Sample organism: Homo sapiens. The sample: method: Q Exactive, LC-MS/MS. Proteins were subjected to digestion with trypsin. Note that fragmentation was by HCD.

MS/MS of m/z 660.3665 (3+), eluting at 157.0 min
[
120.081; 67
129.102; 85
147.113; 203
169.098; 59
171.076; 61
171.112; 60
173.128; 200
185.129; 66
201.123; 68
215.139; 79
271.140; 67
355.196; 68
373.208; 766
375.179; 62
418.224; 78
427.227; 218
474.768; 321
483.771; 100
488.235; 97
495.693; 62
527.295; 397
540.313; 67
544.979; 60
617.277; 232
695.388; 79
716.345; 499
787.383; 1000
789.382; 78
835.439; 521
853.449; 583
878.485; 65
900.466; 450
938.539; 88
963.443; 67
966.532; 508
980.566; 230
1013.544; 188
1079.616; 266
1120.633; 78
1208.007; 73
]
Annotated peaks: y1 = 147.113; y3 = 373.208; y4 = 488.235; y5 = 617.277; y6 = 716.345; y7 = 787.383; y8 = 900.466; y9 = 1013.544; b4 = 527.295; b6 = 695.388; b8 = 853.449; b8²⁺ = 427.227; b9 = 966.532; b9²⁺ = 483.771; b10 = 1079.616; b10²⁺ = 540.313; y1-H2O = 129.102; y3-H2O = 355.196; b8-H2O = 835.439; b8-H2O²⁺ = 418.224; b9-H2O²⁺ = 474.768; a9 = 938.539; PA internal = 169.098; AV internal = 171.112; LA internal = 185.129; TL internal = 215.139
ID: REQIPAGTLLLAVEDPEK
Confidence in the match: high, 99%
Not ruled out: n/a
Modifications: none; Molecular formula: C87H147N23O29; Calculated monoisotopic mass: 1978.0735 Da; Mass error: +2.1 ppm; Protein: L-fucose kinase (FCSK, Q8N0W3); Organism: Homo sapiens; Measured neutral mass: 1978.078 Da